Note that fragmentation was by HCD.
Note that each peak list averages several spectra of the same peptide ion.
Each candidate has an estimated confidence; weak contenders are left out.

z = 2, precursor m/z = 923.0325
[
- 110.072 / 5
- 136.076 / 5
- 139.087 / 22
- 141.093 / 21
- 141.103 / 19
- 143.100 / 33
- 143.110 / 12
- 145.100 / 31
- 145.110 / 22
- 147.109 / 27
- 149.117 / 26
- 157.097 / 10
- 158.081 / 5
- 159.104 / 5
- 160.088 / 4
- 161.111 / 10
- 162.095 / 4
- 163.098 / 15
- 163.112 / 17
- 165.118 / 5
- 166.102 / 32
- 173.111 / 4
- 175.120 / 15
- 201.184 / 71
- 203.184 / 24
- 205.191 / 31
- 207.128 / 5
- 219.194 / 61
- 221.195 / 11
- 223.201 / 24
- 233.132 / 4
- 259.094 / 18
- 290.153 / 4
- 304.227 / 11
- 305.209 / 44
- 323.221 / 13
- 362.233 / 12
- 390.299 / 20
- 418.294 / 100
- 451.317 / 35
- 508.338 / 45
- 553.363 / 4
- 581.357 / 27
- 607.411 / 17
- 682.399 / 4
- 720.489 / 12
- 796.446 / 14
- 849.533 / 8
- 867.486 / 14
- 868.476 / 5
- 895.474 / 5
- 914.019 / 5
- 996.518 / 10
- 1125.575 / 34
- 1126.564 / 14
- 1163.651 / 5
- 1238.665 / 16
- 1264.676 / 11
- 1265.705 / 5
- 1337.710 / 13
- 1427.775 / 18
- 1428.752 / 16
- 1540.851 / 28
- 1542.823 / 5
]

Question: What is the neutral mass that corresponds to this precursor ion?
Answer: In daltons, 1844.050, from (m/z − 1.00728) × 2.

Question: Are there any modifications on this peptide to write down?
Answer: Yes. On the peptide: an iTRAQ 8-plex tag on the N-terminus and an iTRAQ 8-plex tag on K11.

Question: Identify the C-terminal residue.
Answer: The residue is lysine (K).

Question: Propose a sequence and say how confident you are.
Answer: [+304.2054]-IYTNAEELVGK[+304.2054]
Estimated confidence: 0.99

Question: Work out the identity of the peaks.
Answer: {"136.076": "immonium Y", "305.209": "tag ion", "390.299": "a1+", "418.294": "b1+", "451.317": "y1+", "508.338": "y2+", "553.363": "a2+", "581.357": "b2+", "607.411": "y3+", "682.399": "b3+", "720.489": "y4+", "796.446": "b4+", "849.533": "y5+", "867.486": "b5+", "868.476": "b5+ iso1", "914.019": "p-H2O++", "996.518": "b6+", "1125.575": "b7+", "1126.564": "b7+ iso1", "1163.651": "y8+", "1238.665": "b8+", "1337.710": "b9+", "1427.775": "y10+"}